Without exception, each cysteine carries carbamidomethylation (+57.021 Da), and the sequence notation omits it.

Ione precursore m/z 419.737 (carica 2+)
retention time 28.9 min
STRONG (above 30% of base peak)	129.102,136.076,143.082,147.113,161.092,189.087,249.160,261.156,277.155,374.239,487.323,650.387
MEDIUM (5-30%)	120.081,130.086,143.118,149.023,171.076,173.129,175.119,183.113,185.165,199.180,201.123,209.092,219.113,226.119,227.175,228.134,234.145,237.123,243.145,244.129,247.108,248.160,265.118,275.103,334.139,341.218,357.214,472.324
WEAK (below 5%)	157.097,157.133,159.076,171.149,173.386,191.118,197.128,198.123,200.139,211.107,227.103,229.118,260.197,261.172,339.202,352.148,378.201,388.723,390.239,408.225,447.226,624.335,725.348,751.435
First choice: STYLINK
Probability: 99%
Not ruled out: nothing close
Elemental formula: C38H63N9O12 | Bond coverage: 6 of 6 | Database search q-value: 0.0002 | Measured neutral mass: 837.459 Da
Ions assigned:
m/z 147.113: y1
m/z 261.156: y2
m/z 374.239: y3
m/z 487.323: y4
m/z 650.387: y5
m/z 751.435: y6
m/z 189.087: b2
m/z 352.148: b3
m/z 129.102: y1-H2O
m/z 130.086: y1-NH3
m/z 243.145: y2-H2O
m/z 244.129: y2-NH3
m/z 357.214: y3-NH3
m/z 171.076: b2-H2O
m/z 334.139: b3-H2O
m/z 447.226: b4-H2O
m/z 161.092: a2
m/z 199.180: int LI-CO
m/z 200.139: int IN-CO
m/z 227.175: int LI
m/z 228.134: int IN
m/z 237.123: int TY-CO
m/z 247.108: int TY-H2O
m/z 249.160: int YL-CO
m/z 265.118: int TY
m/z 277.155: int YL
m/z 341.218: int LIN
m/z 378.201: int TYL
m/z 390.239: int YLI
m/z 136.076: Imm-Y

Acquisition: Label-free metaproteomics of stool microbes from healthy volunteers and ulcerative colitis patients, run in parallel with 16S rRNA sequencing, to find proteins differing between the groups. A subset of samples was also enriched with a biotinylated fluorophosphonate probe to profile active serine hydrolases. The sample: organism: human gut microbiota; material: fecal microbes (stool). Proteolysis was carried out with trypsin. Spectra were acquired by HCD fragmentation; the instrument was Orbitrap Fusion.